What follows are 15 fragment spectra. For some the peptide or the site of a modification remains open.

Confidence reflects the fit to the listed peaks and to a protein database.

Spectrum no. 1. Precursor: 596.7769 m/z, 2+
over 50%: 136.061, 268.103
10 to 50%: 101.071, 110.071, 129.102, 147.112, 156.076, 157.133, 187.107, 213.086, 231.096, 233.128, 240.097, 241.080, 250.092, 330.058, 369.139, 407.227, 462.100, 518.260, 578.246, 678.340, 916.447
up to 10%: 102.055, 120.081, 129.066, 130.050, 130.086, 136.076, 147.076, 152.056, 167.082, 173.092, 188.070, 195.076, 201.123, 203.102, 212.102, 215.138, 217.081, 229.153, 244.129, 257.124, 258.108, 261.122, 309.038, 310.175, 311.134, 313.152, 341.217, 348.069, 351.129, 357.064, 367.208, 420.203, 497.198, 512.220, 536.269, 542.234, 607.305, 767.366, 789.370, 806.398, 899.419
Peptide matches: none found

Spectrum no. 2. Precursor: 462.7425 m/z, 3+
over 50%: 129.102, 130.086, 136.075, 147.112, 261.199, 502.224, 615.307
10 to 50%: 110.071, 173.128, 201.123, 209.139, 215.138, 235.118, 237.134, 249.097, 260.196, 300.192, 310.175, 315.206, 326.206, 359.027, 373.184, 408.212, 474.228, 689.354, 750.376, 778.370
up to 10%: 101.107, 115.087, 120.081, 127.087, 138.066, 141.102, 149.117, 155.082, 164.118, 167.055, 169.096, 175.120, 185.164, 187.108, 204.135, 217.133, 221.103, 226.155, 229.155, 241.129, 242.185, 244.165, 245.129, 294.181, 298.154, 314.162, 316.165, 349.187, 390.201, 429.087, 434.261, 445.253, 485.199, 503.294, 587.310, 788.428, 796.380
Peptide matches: no confident match

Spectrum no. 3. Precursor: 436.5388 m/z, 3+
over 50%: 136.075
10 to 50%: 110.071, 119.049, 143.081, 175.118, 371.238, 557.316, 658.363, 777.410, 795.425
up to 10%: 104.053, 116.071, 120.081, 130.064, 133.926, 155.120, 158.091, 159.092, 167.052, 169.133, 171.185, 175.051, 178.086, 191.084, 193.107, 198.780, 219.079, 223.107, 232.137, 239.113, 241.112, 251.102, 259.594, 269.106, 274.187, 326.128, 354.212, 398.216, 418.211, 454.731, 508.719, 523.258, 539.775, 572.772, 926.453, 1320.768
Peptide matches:
1) YSMMHTWPVR: 0.99
Fragment matches: 104.053 [imm M] | 110.071 [imm H] | 136.075 [imm Y] | 158.091 [y1-17] | 159.092 [imm W] | 175.118 [y1] | 191.084 [int SM-28] | 219.079 [int SM] | 223.107 [a2] | 239.113 [int HT] | 241.112 [int MH-28] | 251.102 [b2] | 269.106 [int MH] | 274.187 [y2] | 354.212 [y3-17] | 371.238 [y3] | 398.216 [y6^2] | 454.731 [y7-18^2] | 557.316 [y4] | 572.772 [y9^2] | 658.363 [y5] | 777.410 [y6-18] | 795.425 [y6] | 926.453 [y7]

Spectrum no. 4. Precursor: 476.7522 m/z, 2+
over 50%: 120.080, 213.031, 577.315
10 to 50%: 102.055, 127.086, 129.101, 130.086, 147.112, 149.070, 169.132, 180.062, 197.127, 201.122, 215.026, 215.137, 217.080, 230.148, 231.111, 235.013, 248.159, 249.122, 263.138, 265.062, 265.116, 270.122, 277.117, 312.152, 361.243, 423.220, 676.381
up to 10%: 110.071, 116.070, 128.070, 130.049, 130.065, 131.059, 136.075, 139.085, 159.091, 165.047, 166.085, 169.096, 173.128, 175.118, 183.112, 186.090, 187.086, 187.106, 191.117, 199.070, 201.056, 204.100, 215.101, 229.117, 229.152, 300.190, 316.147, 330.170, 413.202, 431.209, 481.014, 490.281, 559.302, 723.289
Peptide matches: unknown

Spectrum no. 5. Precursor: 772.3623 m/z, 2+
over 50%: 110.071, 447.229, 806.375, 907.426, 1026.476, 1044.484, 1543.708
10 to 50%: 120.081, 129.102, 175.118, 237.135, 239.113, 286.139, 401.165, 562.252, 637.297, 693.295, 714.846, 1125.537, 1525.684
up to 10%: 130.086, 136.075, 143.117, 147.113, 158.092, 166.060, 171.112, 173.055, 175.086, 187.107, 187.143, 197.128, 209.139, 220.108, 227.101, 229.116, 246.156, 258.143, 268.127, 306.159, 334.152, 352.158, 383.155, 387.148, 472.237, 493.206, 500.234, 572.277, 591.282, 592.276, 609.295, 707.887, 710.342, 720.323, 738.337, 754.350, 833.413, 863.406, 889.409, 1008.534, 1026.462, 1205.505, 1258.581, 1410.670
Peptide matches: not identified

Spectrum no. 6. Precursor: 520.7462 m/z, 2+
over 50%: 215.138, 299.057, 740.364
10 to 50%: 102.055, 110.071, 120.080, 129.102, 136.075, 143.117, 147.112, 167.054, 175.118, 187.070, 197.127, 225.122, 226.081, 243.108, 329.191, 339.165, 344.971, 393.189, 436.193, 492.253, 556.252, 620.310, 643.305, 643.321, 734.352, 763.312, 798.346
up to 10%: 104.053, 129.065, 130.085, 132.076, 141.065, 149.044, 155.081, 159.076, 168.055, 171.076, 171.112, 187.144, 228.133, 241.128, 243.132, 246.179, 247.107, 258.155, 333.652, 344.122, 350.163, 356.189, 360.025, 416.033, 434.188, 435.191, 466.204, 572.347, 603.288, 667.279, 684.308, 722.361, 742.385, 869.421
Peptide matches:
1) ELNQYAM[Oxidation]R: 0.85
Fragment matches: 102.055 [a1] | 104.053 [imm M] | 136.075 [imm Y] | 175.118 [y1] | 215.138 [a2] | 225.122 [b2-18] | 243.132 [b2] | 258.155 [y2-64] | 329.191 [y3-64] | 339.165 [b3-18] | 356.189 [int LNQ] | 393.189 [y3] | 492.253 [y4-64] | 556.252 [y4] | 620.310 [y5-64] | 667.279 [y5-17] | 684.308 [y5] | 734.352 [y6-64] | 798.346 [y6]

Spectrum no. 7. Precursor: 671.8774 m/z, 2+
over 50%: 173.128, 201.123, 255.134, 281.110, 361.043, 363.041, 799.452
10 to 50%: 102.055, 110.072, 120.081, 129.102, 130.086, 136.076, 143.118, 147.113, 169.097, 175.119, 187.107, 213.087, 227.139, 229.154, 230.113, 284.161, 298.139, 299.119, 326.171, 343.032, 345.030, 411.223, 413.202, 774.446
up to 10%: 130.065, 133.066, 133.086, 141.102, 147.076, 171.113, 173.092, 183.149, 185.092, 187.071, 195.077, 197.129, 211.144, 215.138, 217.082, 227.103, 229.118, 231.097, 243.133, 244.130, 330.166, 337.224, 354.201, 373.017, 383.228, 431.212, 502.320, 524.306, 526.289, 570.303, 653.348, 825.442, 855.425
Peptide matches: no peptide assigned

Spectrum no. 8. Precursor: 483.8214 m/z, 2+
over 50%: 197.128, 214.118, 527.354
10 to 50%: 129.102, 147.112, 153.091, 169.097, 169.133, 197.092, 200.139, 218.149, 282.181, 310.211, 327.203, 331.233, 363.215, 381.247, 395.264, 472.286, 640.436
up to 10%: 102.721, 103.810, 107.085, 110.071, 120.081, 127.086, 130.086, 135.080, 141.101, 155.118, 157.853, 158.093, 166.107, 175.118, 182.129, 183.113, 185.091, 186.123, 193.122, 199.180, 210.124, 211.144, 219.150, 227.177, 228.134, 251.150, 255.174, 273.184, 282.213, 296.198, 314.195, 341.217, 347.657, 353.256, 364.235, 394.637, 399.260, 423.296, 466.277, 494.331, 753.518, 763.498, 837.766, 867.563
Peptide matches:
1) VNLIPVIAK: 0.98
Fragment matches: 129.102 [y1-18] | 130.086 [y1-17] | 147.112 [y1] | 169.133 [int PV-28] | 186.123 [a2] | 197.092 [b2-17] | 197.128 [int PV] | 199.180 [int LI-28] | 200.139 [y2-18] | 211.144 [int IP] | 214.118 [b2] | 218.149 [y2] | 219.150 [y2 iso1] | 227.177 [int LI] | 228.134 [int NL] | 310.211 [int IPV] | 327.203 [b3] | 331.233 [y3] | 341.217 [int NLI] | 381.247 [int PVIA] | 423.296 [int LIPV] | 527.354 [y5] | 640.436 [y6] | 753.518 [y7] | 867.563 [y8]

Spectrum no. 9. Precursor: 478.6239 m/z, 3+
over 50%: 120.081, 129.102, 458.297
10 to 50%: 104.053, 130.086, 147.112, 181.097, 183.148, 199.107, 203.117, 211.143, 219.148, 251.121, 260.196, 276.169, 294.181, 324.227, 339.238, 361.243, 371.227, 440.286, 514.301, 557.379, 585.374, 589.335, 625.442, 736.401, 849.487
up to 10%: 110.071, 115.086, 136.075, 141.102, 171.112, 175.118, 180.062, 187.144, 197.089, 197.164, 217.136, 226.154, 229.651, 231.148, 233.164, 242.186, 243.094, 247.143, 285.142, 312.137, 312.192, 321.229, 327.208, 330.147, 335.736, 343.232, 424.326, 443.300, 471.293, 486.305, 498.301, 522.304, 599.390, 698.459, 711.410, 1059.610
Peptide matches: none found

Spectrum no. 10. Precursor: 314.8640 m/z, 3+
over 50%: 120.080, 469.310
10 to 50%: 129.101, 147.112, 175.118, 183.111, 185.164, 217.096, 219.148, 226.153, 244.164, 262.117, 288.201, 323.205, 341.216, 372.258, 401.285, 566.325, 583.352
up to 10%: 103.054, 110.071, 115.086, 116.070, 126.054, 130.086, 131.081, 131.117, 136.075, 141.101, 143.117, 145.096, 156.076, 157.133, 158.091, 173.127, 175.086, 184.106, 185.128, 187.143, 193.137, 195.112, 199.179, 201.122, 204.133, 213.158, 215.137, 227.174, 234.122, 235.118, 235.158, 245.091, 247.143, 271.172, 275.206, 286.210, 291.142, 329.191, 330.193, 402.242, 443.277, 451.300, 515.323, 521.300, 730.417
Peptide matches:
1) IVFNPPKK: 0.98
Fragment matches: 120.080 [imm F] | 129.101 [y1-18] | 130.086 [y1-17] | 147.112 [y1] | 185.164 [a2] | 195.112 [int PP] | 213.158 [b2] | 219.148 [int VF-28] | 226.153 [int PK] | 234.122 [int FN-28] | 235.158 [y4^2] | 247.143 [int VF] | 262.117 [int FN] | 275.206 [y2] | 323.205 [int PPK] | 372.258 [y3] | 451.300 [y4-18] | 469.310 [y4] | 566.325 [y5-17] | 583.352 [y5] | 730.417 [y6]

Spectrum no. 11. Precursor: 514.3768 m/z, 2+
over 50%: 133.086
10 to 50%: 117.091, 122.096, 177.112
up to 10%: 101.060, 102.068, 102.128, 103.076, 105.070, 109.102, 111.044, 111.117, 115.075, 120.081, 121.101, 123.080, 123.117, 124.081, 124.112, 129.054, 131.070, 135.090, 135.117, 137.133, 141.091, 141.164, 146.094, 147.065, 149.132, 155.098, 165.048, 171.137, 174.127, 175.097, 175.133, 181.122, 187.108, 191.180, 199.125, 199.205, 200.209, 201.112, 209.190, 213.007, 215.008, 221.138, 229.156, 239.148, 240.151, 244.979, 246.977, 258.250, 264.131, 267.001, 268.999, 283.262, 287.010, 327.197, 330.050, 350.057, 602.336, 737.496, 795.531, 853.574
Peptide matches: unidentified

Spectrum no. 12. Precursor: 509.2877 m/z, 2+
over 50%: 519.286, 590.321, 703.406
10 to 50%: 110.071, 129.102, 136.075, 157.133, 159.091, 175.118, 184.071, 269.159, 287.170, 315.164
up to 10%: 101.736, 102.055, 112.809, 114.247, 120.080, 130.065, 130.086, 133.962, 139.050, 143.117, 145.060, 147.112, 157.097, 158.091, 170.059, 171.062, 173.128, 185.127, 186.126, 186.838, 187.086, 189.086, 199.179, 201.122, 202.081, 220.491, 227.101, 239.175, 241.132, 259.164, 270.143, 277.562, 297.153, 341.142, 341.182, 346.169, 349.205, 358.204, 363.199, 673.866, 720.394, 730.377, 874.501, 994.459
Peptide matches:
1) GSGLIAGVTSR: 0.98
Fragment matches: 129.102 [int GV-28] | 145.060 [b2] | 157.097 [int GV] | 157.133 [int IA-28] | 158.091 [y1-17] | 173.128 [int VT-28] | 175.118 [y1] | 184.071 [b3-18] | 185.127 [int IA] | 189.086 [int TS] | 201.122 [int VT] | 202.081 [b3] | 287.170 [a4] | 297.153 [b4-18] | 315.164 [b4] | 346.169 [y3-17] | 363.199 [y3] | 519.286 [y5] | 590.321 [y6] | 703.406 [y7]

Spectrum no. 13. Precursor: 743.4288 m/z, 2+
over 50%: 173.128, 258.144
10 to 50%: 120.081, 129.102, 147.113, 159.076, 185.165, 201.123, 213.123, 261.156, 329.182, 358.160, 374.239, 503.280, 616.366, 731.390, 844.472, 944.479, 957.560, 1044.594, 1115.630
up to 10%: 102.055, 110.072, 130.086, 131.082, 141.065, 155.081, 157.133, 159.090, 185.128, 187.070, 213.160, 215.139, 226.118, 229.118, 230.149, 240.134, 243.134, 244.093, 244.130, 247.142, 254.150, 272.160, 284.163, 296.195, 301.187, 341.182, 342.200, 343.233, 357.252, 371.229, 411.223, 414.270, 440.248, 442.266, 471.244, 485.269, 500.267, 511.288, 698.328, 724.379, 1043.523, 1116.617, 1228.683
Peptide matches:
1) SAVLKIEELNLEK: 0.75
Fragment matches: 102.055 [imm E] | 129.102 [y1-18] | 130.086 [y1-17] | 131.082 [a2] | 141.065 [b2-18] | 147.113 [y1] | 159.076 [b2] | 230.149 [a3] | 240.134 [b3-18] | 258.144 [b3] | 343.233 [a4] | 371.229 [b4] | 485.269 [y4-18] | 503.280 [y4] | 616.366 [y5] | 1115.630 [y9]

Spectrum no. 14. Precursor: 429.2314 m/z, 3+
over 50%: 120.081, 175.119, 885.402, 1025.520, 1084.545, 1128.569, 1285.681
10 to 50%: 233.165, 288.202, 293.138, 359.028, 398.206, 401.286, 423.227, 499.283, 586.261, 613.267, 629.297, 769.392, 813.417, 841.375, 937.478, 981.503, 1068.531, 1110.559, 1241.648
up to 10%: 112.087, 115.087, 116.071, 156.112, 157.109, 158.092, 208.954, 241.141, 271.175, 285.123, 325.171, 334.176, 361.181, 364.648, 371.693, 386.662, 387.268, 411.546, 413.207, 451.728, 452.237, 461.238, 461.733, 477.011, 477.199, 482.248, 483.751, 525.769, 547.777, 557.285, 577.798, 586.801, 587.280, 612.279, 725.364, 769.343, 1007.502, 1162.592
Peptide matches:
1) IFYIC[Carbamidomethyl]GMLIR: 0.60
Fragment matches: 112.087 [imm R-17] | 120.081 [imm F] | 157.109 [y1-18] | 158.092 [y1-17] | 175.119 [y1] | 233.165 [a2] | 271.175 [y2-17] | 288.202 [y2] | 401.286 [y3] | 423.227 [prec-18^3] | 586.801 [y9^2] | 885.402 [b7] | 1025.520 [y8] | 1285.681 [prec]

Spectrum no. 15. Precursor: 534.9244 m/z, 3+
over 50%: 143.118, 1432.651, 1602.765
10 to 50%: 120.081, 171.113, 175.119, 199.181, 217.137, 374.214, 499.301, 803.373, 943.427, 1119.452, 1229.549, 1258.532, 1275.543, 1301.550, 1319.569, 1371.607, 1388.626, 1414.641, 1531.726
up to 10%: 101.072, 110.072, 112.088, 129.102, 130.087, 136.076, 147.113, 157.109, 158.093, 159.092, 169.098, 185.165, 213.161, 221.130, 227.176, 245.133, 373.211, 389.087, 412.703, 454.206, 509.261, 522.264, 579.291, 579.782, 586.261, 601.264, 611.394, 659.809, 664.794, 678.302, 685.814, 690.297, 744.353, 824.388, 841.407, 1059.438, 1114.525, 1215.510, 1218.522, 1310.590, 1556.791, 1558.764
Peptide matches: unknown

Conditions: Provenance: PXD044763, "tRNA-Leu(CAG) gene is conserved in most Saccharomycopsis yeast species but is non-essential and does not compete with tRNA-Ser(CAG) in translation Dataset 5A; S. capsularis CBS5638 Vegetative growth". Derived from Saccharomycopsis capsularis. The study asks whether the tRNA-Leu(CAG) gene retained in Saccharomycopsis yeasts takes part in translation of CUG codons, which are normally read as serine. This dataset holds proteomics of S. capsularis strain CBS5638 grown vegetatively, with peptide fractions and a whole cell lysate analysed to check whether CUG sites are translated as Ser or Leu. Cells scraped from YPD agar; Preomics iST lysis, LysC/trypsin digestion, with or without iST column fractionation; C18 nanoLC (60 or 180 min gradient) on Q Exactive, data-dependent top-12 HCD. Peptides were produced with trypsin as the protease. Acquired on Q Exactive. Peaks come from MaxQuant's processed lists, in which most multiply charged fragments are given as 1+.